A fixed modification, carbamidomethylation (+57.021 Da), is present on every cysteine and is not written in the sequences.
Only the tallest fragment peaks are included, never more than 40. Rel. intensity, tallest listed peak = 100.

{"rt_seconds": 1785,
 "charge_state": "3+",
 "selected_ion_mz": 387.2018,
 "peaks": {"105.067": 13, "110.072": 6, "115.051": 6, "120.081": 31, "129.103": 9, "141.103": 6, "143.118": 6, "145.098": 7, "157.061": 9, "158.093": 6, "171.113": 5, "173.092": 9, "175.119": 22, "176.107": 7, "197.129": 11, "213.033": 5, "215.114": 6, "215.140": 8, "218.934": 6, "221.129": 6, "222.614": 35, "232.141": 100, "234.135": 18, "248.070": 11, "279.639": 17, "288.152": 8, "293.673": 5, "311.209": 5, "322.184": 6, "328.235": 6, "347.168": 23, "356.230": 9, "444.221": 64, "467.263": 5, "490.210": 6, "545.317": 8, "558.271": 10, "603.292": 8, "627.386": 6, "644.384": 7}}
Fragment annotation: 232.14: y2; 444.22: y4; 222.61: y4^2; 347.17: y3; 175.12: y1; 248.07: b2; 356.23: K[GG]L internal; 603.29: b4; 158.09: y1-17; 328.24: K[GG]L-28 internal; 490.21: b3; 215.11: y2-17
Candidate sequences:
1) SCK[GG]LLPDGR | 99%
Elemental formula: C47H82N16O16S
Theoretical neutral mass: 1158.5815 Da
Precursor error: +1.7 ppm
Bond coverage: 7 of 8
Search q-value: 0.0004
Order not shown by the fragments: S1-C2

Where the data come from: The sample was prepared from Homo sapiens. Experimental condition: strain: U2OS; material: cells; treatment: MG132 (proteasome inhibitor); dose: 10 µM; time: 4 h; medium: DMEM with 10% fetal bovine serum; extract: diGly (K-ε-GG) antibody enrichment; fraction: pool P2. The enzyme used for digestion was trypsin. Setup: Q Exactive, HCD.